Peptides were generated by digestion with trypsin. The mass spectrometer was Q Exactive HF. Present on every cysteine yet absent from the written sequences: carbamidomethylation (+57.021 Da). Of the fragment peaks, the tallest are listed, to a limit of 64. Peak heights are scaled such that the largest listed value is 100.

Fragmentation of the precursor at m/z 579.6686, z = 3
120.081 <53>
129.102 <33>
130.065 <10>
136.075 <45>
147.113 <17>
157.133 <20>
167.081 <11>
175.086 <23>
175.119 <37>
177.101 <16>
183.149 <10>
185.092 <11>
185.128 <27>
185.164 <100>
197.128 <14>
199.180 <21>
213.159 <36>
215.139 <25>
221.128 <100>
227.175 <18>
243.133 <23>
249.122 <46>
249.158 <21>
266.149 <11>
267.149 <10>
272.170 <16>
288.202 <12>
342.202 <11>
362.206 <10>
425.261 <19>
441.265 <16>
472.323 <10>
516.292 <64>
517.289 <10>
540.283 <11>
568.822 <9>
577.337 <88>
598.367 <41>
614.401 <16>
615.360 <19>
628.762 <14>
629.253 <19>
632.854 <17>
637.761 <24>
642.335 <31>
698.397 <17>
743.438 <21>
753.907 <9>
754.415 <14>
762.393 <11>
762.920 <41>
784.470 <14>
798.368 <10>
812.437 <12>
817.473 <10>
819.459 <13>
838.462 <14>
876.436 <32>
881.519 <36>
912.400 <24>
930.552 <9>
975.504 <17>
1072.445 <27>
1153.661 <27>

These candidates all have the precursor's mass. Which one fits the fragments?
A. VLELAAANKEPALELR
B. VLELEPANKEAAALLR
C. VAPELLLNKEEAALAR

Select B (VLELEPANKEAAALLR). b and y ions matched: 8 for A, 12 for B and 2 for C.

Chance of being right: 99%
Fragment matches:
mz,ion
175.119,y1 +R
288.202,y2 +L
472.323,y4 +AL
614.401,y6 +AA
743.438,y7 +E
1153.661,y11
577.337,y11(2+)
698.397,y13(2+) +LE
762.920,y14(2+) +E
819.459,y15(2+) +L
213.159,b2 +VL
342.202,b3 +E
568.822,y11-NH3(2+)
632.854,y12-H2O(2+)
753.907,y14-H2O(2+)
754.415,y14-NH3(2+)
185.164,a2